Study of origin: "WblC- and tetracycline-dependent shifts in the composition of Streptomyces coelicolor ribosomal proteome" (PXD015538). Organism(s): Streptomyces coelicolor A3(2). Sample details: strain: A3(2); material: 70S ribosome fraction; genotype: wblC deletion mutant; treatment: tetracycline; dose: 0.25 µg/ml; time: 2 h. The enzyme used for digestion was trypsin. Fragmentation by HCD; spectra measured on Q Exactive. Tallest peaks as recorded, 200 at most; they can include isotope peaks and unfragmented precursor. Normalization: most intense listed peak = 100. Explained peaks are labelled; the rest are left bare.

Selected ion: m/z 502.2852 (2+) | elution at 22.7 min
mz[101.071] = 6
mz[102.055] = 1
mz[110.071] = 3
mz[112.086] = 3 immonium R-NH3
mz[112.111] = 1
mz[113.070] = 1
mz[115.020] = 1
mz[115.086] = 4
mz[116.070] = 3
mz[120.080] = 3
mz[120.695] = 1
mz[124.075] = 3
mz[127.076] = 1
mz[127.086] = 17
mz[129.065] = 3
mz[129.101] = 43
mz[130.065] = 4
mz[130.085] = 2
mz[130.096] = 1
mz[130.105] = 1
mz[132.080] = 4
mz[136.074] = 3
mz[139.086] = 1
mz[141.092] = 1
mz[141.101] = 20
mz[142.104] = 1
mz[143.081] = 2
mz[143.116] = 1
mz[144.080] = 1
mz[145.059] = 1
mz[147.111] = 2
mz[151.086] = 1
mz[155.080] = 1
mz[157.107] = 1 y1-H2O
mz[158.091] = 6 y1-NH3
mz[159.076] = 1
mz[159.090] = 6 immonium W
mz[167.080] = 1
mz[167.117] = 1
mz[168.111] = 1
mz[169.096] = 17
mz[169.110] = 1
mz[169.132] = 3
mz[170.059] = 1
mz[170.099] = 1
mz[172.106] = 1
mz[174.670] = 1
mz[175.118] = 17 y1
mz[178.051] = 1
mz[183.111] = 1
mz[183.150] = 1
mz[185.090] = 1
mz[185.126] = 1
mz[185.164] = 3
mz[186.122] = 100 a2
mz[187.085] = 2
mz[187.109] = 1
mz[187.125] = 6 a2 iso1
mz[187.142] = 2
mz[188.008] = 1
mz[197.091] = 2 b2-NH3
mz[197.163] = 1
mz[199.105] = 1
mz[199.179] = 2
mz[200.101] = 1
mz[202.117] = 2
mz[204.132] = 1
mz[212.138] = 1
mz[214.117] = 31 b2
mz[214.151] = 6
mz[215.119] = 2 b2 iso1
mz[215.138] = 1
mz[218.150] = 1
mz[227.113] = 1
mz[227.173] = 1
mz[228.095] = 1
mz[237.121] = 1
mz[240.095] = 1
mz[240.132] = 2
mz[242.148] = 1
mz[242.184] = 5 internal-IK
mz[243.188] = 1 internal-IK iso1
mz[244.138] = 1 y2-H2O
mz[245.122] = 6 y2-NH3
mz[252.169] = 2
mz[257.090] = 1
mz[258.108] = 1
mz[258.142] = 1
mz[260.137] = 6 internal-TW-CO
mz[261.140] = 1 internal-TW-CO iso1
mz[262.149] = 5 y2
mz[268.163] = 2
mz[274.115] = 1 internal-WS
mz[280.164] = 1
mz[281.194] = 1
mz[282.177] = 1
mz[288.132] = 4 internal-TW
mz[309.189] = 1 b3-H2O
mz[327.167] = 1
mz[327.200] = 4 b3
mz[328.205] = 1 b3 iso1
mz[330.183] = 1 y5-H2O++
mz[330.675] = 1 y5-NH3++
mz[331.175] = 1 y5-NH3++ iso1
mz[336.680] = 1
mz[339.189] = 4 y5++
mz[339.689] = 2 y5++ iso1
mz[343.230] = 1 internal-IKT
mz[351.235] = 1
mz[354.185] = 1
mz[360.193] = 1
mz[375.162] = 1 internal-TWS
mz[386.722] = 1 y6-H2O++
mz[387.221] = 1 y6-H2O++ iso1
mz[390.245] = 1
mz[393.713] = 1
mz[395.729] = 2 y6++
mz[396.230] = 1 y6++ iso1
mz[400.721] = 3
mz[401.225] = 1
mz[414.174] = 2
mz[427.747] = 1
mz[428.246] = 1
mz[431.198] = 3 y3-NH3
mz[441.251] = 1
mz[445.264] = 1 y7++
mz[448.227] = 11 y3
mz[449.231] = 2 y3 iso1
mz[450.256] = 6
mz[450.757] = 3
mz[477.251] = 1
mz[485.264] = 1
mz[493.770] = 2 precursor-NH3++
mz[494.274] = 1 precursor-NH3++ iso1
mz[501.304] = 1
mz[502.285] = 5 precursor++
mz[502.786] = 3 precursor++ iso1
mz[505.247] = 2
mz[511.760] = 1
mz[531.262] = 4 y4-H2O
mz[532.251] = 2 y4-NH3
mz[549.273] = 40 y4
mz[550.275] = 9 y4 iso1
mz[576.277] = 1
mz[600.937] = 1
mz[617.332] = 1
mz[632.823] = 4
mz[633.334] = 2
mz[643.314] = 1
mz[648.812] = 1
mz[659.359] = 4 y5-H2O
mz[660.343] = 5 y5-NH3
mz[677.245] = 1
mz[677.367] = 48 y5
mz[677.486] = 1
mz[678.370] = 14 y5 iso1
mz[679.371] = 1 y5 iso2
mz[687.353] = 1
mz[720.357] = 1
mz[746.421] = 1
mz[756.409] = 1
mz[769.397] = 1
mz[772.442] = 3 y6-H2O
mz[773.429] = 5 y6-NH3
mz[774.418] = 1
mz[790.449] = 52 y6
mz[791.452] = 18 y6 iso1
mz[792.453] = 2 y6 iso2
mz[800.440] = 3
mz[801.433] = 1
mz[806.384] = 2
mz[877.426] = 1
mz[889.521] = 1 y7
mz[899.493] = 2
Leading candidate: NVIKTWSR, 99%
PTMs: none; Formula: C45H74N14O12; Precursor mass error: -5.2 ppm; Matched intensity: 65%; Backbone bonds with an ion: 7 of 7; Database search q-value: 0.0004; Source protein: Small ribosomal subunit protein uS19 (rpsS, Q9L0D6); Residues: 29-36; Protein's organism: Streptomyces coelicolor; Neutral mass: 1002.556 Da; Order not shown by the fragments: none